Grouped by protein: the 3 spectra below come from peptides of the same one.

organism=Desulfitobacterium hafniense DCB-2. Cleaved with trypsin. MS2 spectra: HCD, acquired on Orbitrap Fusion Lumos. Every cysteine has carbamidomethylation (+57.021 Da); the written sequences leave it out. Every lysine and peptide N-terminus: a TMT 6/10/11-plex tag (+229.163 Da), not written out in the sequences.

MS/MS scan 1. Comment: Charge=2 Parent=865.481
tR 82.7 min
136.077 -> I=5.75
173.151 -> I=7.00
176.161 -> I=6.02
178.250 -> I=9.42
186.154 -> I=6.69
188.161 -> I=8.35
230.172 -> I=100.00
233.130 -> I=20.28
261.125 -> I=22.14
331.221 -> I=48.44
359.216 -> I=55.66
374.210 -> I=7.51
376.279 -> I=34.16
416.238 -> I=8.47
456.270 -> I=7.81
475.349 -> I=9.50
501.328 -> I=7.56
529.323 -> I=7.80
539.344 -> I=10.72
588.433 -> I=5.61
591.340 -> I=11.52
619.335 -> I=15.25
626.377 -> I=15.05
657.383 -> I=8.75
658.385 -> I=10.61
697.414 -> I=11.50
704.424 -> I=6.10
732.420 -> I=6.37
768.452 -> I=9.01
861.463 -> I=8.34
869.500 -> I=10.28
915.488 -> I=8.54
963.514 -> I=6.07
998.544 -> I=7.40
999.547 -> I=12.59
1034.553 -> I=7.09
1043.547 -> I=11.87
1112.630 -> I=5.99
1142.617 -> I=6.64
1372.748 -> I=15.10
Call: EPYIETAASYK
Match confidence: high, 99%
Identified fragments: 136.077: immonium Y | 230.172: intact tag | 233.130: internal PY-CO | 261.125: internal PY | 331.221: a(1) | 359.216: b(1) | 374.210: internal PYI | 376.279: y(1) | 456.270: b(2) | 539.344: y(2) | 591.340: a(3) | 619.335: b(3) | 626.377: y(3) | 697.414: y(4) | 704.424: a(4) | 732.420: b(4) | 768.452: y(5) | 861.463: b(5) | 869.500: y(6) | 998.544: y(7)

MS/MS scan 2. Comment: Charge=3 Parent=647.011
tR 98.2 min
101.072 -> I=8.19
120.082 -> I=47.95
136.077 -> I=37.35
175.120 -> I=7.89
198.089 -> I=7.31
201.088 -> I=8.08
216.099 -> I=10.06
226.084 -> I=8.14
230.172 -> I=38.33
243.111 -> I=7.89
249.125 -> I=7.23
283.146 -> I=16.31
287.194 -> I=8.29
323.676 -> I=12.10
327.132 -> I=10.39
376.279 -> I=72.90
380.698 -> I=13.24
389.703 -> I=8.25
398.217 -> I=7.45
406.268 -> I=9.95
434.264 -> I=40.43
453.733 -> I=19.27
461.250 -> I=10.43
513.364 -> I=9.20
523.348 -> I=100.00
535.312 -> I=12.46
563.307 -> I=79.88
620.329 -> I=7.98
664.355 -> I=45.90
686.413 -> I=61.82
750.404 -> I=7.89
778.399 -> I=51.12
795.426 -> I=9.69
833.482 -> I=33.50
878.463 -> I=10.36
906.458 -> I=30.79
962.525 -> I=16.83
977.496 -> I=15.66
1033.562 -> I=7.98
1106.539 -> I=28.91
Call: GFETNQAEFYFK
Match confidence: high, 99%
Identified fragments: 101.072: immonium Q | 120.082: immonium F | 136.077: immonium Y | 198.089: internal TN-H2O | 201.088: internal AE | 216.099: internal TN | 230.172: intact tag | 243.111: internal NQ | 287.194: b(1) | 376.279: y(1) | 406.268: a(2) | 434.264: b(2) | 523.348: y(2) | 535.312: a(3) | 563.307: b(3) | 664.355: b(4) | 686.413: y(3) | 750.404: a(5) | 778.399: b(5) | 833.482: y(4) | 878.463: a(6) | 906.458: b(6) | 962.525: y(5) | 977.496: b(7) | 1033.562: y(6) | 1106.539: b(8)

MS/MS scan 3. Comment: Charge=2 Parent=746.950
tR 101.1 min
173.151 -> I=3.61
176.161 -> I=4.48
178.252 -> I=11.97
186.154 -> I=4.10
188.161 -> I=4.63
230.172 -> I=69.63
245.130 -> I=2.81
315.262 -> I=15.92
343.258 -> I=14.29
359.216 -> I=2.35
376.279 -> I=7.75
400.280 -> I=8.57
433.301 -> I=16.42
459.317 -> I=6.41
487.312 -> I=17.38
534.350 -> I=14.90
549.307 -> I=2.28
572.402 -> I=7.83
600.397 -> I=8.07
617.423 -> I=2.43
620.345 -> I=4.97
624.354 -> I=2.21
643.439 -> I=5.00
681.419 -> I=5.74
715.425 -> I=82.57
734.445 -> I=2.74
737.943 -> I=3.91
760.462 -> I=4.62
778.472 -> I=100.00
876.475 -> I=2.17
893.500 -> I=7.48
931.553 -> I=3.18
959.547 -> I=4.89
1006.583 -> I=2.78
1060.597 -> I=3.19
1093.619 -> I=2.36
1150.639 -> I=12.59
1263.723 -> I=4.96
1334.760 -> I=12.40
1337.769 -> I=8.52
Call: IGSLDPFTGK
Match confidence: high, 99%
Identified fragments: 230.172: intact tag | 245.130: internal PF | 315.262: a(1) | 343.258: b(1) | 376.279: y(1) | 400.280: b(2) | 433.301: y(2) | 459.317: a(3) | 487.312: b(3) | 534.350: y(3) | 572.402: a(4) | 600.397: b(4) | 681.419: y(4) | 715.425: b(5) | 737.943: p-H2O²⁺ | 760.462: y(5)-H2O | 778.472: y(5) | 876.475: y(6)-NH3 | 893.500: y(6) | 931.553: a(7) | 959.547: b(7) | 1006.583: y(7) | 1060.597: b(8) | 1093.619: y(8) | 1150.639: y(9)

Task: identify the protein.
DEAD/DEAH box helicase domain protein (Dhaf_0631, B8FV51).